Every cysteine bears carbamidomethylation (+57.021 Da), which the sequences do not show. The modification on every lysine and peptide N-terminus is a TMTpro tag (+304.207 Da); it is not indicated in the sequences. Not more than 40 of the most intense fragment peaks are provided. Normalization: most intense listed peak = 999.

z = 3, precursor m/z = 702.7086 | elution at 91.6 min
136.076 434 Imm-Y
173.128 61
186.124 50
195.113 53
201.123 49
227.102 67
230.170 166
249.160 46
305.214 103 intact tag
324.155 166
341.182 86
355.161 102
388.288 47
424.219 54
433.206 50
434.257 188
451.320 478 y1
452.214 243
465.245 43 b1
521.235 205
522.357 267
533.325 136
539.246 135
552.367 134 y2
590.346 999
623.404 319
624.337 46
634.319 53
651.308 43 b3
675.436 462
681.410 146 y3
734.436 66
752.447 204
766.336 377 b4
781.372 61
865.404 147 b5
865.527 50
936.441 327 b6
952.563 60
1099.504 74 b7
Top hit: CADDVAYINVETK
How sure: 0.99
Modifications: only the fixed ones
Molecular formula: C79[13C]14H150N18[15N]4O30S
Precursor error: +3.8 ppm
Share of listed intensity explained: 34%
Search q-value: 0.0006
From protein: GSK3B-interacting protein (GSKIP, Q9P0R6)
Location: 59-71
Organism: Homo sapiens
Neutral mass: 2105.104 Da

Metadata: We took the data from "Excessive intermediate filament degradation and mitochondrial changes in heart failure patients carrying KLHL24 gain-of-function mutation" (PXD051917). The biological material was derived from Homo sapiens. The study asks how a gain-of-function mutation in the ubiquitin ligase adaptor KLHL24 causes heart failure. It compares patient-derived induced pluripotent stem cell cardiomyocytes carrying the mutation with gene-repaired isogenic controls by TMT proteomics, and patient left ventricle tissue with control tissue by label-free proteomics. Protease for the digest: trypsin. Instrument used: Orbitrap Exploris 480. Fragmentation used: HCD.